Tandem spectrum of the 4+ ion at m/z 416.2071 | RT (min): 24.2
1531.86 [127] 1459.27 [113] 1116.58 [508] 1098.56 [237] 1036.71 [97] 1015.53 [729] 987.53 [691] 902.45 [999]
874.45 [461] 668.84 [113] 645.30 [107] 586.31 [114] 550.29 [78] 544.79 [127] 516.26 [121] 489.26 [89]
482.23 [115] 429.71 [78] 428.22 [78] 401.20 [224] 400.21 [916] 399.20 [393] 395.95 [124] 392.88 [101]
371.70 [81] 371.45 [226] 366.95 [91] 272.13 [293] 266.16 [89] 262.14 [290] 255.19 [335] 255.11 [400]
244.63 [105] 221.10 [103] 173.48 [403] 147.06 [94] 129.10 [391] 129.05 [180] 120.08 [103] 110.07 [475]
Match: DRPFERTITM[Oxidation]HKD [confident]
Modified residues: oxidation on M10; Elemental formula: C70H112N22O23S; Calculated monoisotopic mass: 1660.7991 Da; Precursor error: +0.1 ppm; Intensity explained: 69%; Backbone bonds with an ion: 9 of 12; Source protein: Syntenin-1 (SDCBP, O00560); Protein's organism: Homo sapiens; Measured neutral mass: 1660.799 Da
Ion assignments:
* 110.07 = H immonium
* 120.08 = F immonium
* 255.11 = b2-NH3
* 262.14 = y2
* 266.16 = int. HK
* 272.13 = b2
* 399.20 = y3
* 400.21 = prec-CH4SO^4
* 401.20 = b6^2
* 482.23 = y4-CH4SO
* 516.26 = b4
* 645.30 = b5
* 874.45 = a7
* 902.45 = b7
* 987.53 = a8
* 1015.53 = b8
* 1098.56 = b9-H2O
* 1116.58 = b9

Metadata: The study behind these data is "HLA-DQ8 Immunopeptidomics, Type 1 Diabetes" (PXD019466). The biological source of the sample is Homo sapiens. Sample conditions: material: B lymphoblastoid cells (EBV-transformed), HLA-DQ8 immunopurified peptides; extract: anti-HLA-DQ immunoaffinity, acid elution. These are peptides measured without any protease digest. Data acquired on Orbitrap Fusion.